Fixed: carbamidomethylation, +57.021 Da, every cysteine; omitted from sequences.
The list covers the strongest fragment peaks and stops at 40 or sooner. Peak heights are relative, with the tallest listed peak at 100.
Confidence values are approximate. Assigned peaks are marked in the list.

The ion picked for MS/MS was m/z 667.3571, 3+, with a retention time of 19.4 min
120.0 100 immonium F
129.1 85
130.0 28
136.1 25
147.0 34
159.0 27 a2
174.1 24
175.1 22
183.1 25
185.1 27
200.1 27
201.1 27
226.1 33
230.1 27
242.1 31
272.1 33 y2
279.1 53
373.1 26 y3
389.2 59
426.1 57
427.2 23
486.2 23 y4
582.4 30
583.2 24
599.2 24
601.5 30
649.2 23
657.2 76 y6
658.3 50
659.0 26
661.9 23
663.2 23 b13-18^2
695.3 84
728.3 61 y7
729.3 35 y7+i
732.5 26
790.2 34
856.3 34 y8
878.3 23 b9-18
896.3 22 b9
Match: EGSLNKPAVFTQAGNITPR
Est. probability: 90%
Mods: none; Elemental formula: C87H142N26O28; Precursor error: +0.4 ppm; Explained intensity: 33%; Backbone bonds with an ion: 7 of 18; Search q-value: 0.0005; Observed mass: 1999.049 Da

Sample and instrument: Species in the dataset: Drosophila melanogaster and Homo sapiens. The study identifies INTS13 germline variants in families with an oral-facial-digital ciliopathy and tests how they affect Integrator complex assembly. These runs are affinity pull-downs from nuclear extracts of S2 cells expressing tagged wild-type INTS13, the two patient-derived INTS13 variants, or INTS15, compared with control pull-downs, to identify co-purifying Integrator subunits. Sample details: strain: S2. Proteolysis was carried out with trypsin. Mass spectrometer: Orbitrap Fusion. Fragment tolerance: 0.5 m/z.